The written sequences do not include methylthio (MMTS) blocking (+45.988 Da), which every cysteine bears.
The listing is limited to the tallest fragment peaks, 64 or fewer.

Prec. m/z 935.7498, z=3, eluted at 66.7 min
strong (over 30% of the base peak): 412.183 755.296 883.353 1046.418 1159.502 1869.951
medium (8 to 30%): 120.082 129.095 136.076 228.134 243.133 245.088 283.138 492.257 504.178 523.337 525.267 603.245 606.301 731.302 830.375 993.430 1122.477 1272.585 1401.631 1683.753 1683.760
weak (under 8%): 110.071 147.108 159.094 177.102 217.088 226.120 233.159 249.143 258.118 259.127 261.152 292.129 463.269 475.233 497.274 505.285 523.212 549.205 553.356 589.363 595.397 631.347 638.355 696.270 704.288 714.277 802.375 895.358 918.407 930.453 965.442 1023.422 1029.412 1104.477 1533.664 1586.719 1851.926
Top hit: VQDEMQVYEPGQEIIYQCNPGYR (secure)
Calculated monoisotopic mass: 2804.2244 Da; Precursor error: +1.1 ppm; Explained intensity: 69%; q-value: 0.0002; Precursor neutral mass: 2804.228 Da; Residues the ladder does not order: V1-Q2, D3-M5, G11-Q12, P20-R23
Interpreted peaks: 136.076 Imm-Y; 228.134 b2; 243.133 int EI; 283.138 int PGQ; 292.129 int YQ; 412.183 int EPGQ; 475.233 y4-NH3; 492.257 y4; 504.178 int QDEM; 525.267 int PGQEI; 603.245 b5; 606.301 y5; 638.355 int PGQEII; 714.277 b6-NH3; 731.302 b6; 755.296 y6; 802.375 a7; 830.375 b7; 883.353 y7; 965.442 a8; 993.430 b8; 1046.418 y8; 1104.477 b9-H2O; 1122.477 b9; 1159.502 y9; 1272.585 y10; 1401.631 y11; 1533.664 b13; 1586.719 y13; 1683.760 y14

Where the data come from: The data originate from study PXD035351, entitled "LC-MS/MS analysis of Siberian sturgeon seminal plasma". Biological source: Acipenser baerii. Experimental condition: material: seminal plasma; treatment: LH-RH injection. Protease for the digest: trypsin. The mass spectrometer was Orbitrap Exploris 480.